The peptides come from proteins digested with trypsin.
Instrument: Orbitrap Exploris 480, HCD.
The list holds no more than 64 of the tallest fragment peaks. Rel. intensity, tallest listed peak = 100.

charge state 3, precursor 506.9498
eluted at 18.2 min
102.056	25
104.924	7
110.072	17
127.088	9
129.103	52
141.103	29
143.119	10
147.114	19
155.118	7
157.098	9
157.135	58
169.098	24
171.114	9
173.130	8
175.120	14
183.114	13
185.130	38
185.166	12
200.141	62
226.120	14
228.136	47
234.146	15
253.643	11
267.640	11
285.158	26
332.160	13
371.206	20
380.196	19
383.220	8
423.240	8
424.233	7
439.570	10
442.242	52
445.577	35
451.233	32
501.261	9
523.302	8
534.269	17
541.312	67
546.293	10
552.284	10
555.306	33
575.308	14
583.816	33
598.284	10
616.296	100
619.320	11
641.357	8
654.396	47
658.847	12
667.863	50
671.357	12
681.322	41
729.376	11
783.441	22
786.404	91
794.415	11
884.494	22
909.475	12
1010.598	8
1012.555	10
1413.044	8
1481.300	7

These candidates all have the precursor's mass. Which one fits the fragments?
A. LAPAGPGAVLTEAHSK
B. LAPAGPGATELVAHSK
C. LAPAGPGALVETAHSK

LAPAGPGATELVAHSK, candidate B. b and y ions matched: 11 for A, 13 for B and 11 for C.

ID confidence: confident
Ion assignments: 102.056 is immonium E; 110.072 is immonium H; 129.103 is y1-H2O; 147.114 is y1; 157.135 is a2; 185.130 is b2; 226.120 is internal PAG; 234.146 is y2; 371.206 is y3; 380.196 is internal PAGPG; 383.220 is y7-H2O++; 424.233 is y4-H2O; 442.242 is y4; 445.577 is y14+++; 451.233 is internal PAGPGA; 523.302 is y5-H2O; 541.312 is y5; 546.293 is y11-H2O++; 555.306 is y11++; 575.308 is y12-NH3++; 583.816 is y12++; 654.396 is y6; 667.863 is y14++; 783.441 is y7; 884.494 is y8; 1012.555 is y10